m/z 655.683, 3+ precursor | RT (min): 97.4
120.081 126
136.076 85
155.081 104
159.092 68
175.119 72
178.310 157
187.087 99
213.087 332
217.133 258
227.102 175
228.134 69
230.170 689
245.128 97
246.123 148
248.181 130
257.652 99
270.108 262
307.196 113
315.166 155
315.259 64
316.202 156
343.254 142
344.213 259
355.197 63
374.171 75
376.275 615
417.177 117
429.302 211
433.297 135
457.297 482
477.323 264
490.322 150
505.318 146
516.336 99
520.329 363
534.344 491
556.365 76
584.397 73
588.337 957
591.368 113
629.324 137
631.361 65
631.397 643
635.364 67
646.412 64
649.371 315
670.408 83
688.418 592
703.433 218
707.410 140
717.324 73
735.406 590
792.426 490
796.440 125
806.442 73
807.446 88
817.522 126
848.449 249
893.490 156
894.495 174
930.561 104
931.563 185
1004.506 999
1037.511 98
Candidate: [TMT6plex]-NIMFGPDIC[Carbamidomethyl]GPGTK[TMT6plex] (confidence 0.99)
Modifications: a TMT 6/10/11-plex tag on the N-terminus, carbamidomethylation on C9 and a TMT 6/10/11-plex tag on K14
Molecular formula: C81[13C]8H143N19[15N]2O24S2
Explained intensity: 64%
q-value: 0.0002
Source protein: Calreticulin (Calr, P14211)
Protein positions: 129-142
Neutral mass: 1964.027 Da
Cleavage: one end was not made by the enzyme
Order not shown by the fragments: P6-D7
Peak labels: 120.08: immonium F, 155.08: int(GP), 213.09: int(PD), 230.17: tag ion, 270.11: int(GPD), 307.20: y4-H2O²⁺, 316.20: y4²⁺, 344.21: b1, 376.28: y1, 417.18: int(FGPD), 429.30: a2, 457.30: b2, 477.32: y2, 516.34: y3-H2O, 534.34: y3, 588.34: b3, 631.40: y4, 670.41: y5-H2O, 688.42: y5, 707.41: a4, 735.41: b4, 792.43: b5, 848.45: y6, 1004.51: b7

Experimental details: The origin of the sample is Mus musculus. Conditions of this sample: material: jejunal tissue. Proteolytic enzyme: trypsin. Spectra from Orbitrap Fusion Lumos, fragmentation method HCD.